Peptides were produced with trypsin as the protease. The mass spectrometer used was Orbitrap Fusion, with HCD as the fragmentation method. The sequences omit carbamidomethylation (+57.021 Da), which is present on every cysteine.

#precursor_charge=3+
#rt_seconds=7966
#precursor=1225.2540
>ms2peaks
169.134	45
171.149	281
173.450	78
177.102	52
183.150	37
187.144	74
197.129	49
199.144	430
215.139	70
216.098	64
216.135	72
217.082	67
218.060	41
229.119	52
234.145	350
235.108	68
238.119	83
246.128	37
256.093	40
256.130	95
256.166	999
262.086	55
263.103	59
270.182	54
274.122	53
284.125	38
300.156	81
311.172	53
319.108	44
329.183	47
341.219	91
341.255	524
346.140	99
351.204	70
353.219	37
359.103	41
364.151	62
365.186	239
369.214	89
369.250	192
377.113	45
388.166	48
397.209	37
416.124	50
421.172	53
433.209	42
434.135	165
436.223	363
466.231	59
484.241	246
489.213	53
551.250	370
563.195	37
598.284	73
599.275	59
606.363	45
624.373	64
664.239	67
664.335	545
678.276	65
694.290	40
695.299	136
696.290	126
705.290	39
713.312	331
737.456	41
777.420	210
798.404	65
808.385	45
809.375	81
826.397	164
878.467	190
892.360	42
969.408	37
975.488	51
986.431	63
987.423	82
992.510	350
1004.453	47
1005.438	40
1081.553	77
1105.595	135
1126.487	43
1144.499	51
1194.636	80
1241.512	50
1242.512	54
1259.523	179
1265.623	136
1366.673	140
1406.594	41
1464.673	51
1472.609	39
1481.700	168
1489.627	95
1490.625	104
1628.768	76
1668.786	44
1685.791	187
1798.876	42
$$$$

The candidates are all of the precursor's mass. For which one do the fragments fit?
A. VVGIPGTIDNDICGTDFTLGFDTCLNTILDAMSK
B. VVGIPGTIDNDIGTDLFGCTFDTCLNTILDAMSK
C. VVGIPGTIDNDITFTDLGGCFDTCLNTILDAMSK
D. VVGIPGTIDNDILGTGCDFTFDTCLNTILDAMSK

Which one? A, VVGIPGTIDNDICGTDFTLGFDTCLNTILDAMSK. b and y ions that find a matching peak: 22 for A, 20 for B, 20 for C and 20 for D.

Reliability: near certain, 99%
Fragment assignments:
256.166 → b3
664.335 → y6
341.255 → a4
199.144 → b2
551.250 → y5
436.223 → y4
234.145 → y2
992.510 → y9
171.149 → a2
484.241 → int PGTID
365.186 → y3
777.420 → y7
369.250 → b4
878.467 → y8
1685.791 → y15
1481.700 → y13
434.135 → int CGTD
1366.673 → y12
1265.623 → y11
1105.595 → y10
346.140 → int TDF-H2O
256.130 → int PGT
369.214 → int IPGT
238.119 → int PGT-H2O
300.156 → int LDA
1194.636 → b12
1081.553 → b11
1628.768 → y14
187.144 → int TI-CO
598.284 → int PGTIDN
216.135 → y2-H2O
215.139 → int TI
235.108 → int DF-CO
217.082 → int TD
624.373 → b7
216.098 → int NT
364.151 → int TDF
263.103 → int DF
262.086 → int TC
270.182 → int VGI
489.213 → int TCLN
311.172 → int LNT-H2O
274.122 → int IC
421.172 → int GTDF
229.119 → int ID
1464.673 → y13-NH3
975.488 → y9-NH3
197.129 → int TI-H2O
388.166 → int CLN
329.183 → int LNT
606.363 → b7-H2O
377.113 → int DTC
319.108 → int CGT
1798.876 → y16
433.209 → int LGFD
737.456 → b8
218.060 → int CG
359.103 → int DTC-H2O
246.128 → int IC-CO